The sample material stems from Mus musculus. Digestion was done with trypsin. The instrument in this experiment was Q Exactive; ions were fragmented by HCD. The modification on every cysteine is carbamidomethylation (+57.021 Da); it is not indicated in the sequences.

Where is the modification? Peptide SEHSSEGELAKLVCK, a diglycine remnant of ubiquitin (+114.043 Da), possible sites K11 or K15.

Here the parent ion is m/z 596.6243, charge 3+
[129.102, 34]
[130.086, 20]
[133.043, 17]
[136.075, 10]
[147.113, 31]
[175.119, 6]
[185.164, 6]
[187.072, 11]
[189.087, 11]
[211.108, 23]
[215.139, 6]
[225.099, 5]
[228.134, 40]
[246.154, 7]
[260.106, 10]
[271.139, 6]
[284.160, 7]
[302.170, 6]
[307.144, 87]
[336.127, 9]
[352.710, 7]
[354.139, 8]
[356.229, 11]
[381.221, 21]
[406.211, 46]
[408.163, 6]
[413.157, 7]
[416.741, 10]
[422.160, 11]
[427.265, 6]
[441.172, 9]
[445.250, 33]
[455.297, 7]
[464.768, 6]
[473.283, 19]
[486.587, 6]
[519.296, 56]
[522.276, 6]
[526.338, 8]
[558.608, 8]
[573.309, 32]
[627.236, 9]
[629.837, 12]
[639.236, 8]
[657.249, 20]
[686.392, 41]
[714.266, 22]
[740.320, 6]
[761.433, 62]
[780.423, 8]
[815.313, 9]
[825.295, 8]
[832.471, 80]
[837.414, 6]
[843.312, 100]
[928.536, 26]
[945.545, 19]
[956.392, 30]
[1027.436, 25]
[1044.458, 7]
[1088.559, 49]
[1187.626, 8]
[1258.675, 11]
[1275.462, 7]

K11 is the site: SEHSSEGELAK[+114.0429]LVCK. The modification must be on K11, not on K15, to fit y_2 at 307.144, y_3 at 406.211 and y_4 at 519.296.

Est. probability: 99%
Peak assignments: 129.102 is y_1-H2O, 130.086 is y_1-NH3, 133.043 is imm. C(cam), 147.113 is y_1, 187.072 is int. EG, 189.087 is a_2, 225.099 is int. HS, 260.106 is int. VC, 307.144 is y_2, 336.127 is b_3-H2O, 354.139 is b_3, 356.229 is int. K[+114.0429]L, 381.221 is y_5²⁺, 406.211 is y_3, 413.157 is b_8-H2O²⁺, 416.741 is y_6²⁺, 422.160 is b_8²⁺, 427.265 is int. LAK[+114.0429], 441.172 is b_4, 455.297 is int. K[+114.0429]LV, 464.768 is y_7-NH3²⁺, 473.283 is y_7²⁺, 519.296 is y_4, 526.338 is int. AK[+114.0429]LV, 639.236 is b_6-H2O, 657.249 is b_6, 714.266 is b_7, 761.433 is y_5, 815.313 is a_8, 825.295 is b_8-H2O, 832.471 is y_6, 843.312 is b_8, 928.536 is y_7-NH3, 945.545 is y_7, 956.392 is b_9, 1027.436 is b_10